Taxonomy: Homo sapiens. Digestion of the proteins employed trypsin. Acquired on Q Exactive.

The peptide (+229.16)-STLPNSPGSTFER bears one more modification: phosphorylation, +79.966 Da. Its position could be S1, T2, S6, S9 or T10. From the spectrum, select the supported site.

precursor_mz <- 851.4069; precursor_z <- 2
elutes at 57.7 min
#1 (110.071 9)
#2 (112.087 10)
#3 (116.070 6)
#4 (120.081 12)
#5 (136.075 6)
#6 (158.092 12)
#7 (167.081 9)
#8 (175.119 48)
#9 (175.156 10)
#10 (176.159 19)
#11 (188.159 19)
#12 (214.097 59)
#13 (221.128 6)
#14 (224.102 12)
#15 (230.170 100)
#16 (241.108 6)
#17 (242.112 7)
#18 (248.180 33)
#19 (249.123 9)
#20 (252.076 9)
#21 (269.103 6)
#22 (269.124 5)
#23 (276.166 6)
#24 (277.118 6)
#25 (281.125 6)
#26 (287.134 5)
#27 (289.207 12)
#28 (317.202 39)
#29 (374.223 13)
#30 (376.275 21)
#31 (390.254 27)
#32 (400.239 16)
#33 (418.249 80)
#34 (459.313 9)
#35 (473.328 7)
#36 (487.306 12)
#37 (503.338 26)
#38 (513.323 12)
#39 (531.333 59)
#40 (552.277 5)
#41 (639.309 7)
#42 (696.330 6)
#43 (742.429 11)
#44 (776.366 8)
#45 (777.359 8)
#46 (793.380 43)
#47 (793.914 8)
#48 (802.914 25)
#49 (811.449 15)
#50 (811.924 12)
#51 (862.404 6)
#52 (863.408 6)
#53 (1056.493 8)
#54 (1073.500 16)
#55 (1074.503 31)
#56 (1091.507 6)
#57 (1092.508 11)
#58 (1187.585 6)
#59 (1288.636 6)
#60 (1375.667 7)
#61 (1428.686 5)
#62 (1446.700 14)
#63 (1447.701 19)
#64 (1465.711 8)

S6 fits y5 at 639.309, y6 at 696.330 and y7 at 793.380; the alternative, S9, fails to. When tested against b2 at 418.249, b3 at 531.333 and b5 at 742.429, the placement at S6 holds and the placement at T2 does not. S6 accounts for y5 at 639.309, y6 at 696.330 and y7 at 793.380, which T10 cannot do. The site is S6, that is, (+229.16)-STLPNS(+79.97)PGSTFER.

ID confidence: 99%
Annotated peaks: imm(R-NH3) 112.087 | imm(F) 120.081 | y1-NH3 158.092 | y1 175.119 | int(TF-CO) 221.128 | int(PGS-H2O) 224.102 | intact tag 230.170 | int(PGS) 242.112 | int(TF) 249.123 | int(FE) 277.118 | y2-NH3 287.134 | a1 289.207 | b1 317.202 | a2 390.254 | b2-H2O 400.239 | b2 418.249 | a3 503.338 | b3-H2O 513.323 | b3 531.333 | y4 552.277 | y5 639.309 | y6 696.330 | b5 742.429 | y7 793.380 | b6-H3PO4 811.449 | y8-H3PO4 862.404 | y8-H3PO4 isotope 863.408 | y10-H3PO4 1073.500